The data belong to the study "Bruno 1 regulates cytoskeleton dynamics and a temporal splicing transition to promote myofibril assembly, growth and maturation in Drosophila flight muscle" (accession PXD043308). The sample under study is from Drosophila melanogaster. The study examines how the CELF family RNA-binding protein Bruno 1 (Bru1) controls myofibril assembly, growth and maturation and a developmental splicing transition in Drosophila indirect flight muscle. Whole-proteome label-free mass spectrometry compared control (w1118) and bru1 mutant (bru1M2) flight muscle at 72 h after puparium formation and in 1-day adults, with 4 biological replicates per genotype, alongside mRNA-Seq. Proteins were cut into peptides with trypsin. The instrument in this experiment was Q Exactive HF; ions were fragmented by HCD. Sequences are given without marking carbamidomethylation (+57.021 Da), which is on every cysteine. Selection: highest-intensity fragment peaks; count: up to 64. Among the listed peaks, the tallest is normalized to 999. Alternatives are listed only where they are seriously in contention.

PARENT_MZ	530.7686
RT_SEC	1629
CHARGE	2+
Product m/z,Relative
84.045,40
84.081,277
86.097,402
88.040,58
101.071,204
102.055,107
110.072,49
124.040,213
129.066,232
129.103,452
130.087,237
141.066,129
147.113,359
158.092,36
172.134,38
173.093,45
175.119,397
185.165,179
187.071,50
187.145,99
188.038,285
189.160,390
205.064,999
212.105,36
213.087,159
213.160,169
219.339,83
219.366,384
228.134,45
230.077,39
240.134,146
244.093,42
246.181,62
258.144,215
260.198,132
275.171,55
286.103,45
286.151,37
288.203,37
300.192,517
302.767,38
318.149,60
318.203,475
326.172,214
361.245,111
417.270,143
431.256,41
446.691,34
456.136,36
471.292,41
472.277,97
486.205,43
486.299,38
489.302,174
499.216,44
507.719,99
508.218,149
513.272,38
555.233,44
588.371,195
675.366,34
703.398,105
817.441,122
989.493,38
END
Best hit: AGDNDVQTLK (99%)
Mods: none | Elemental formula: C43H73N13O18 | Calculated monoisotopic mass: 1059.5197 Da | Share of listed intensity explained: 34% | Bonds covered: 9 of 9 | From protein: Bent, isoform F (bt, D1YSG0) | Peptide ends: one end was not made by the enzyme
Peak assignments: 129.10 = y1-H2O+; 86.10 = imm. L/I; 147.11 = y1+; 84.08 = imm. K-NH3; 130.09 = y1-NH3+; 129.07 = b2+; 101.07 = a2+; 588.37 = y5+; 489.30 = y4+; 260.20 = y2+; 817.44 = y7+; 361.25 = y3+; 703.40 = y6+; 472.28 = y4-NH3+; 88.04 = imm. D; 244.09 = b3+; 471.29 = y4-H2O+; 84.05 = imm. Q-NH3; 989.49 = y9+; 456.14 = b5-NH3+